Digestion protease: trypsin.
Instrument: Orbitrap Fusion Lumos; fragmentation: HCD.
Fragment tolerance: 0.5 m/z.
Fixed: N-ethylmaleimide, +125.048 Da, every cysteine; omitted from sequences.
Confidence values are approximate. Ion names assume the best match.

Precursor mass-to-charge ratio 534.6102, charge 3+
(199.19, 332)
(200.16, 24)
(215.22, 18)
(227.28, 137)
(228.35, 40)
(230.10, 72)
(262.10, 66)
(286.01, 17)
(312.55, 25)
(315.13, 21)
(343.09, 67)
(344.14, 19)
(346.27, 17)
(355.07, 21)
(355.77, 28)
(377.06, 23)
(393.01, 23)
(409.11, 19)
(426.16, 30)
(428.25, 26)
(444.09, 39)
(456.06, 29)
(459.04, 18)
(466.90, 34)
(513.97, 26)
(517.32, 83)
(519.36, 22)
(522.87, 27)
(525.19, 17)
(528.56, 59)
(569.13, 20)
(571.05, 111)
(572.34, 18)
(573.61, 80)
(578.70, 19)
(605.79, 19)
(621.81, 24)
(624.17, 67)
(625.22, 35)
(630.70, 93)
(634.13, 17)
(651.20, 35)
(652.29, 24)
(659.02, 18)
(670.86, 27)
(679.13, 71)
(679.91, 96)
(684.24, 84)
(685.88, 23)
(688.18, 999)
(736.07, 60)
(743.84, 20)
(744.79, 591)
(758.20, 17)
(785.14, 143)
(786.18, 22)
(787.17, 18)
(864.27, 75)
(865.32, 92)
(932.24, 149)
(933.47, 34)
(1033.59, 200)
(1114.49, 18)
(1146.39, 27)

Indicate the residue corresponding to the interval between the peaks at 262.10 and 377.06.
The step is 114.96; aspartate (D) has residue mass 115.03 and matches it.

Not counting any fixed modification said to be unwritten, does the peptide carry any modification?
No reportable modification.

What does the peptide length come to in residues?
14 amino acid residues.

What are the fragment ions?
a_2 = 199.19 | b_2 = 227.28 | y_2 = 262.10 | y_3 = 377.06 | b_4 = 456.06 | y_8++ = 466.90 | y_9++ = 517.32 | b_5 = 569.13 | y_5 = 571.05 | y_10++ = 573.61 | y_11++ = 630.70 | b_12++ = 670.86 | y_6 = 684.24 | y_12++ = 688.18 | y_13++ = 744.79 | y_7 = 785.14 | y_7 13C = 786.18 | y_8 = 932.24 | y_9 = 1033.59 | y_10 = 1146.39

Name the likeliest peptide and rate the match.
ILDNLTFTLGHDDK
Estimated probability: 99%

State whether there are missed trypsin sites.
No missed cleavages.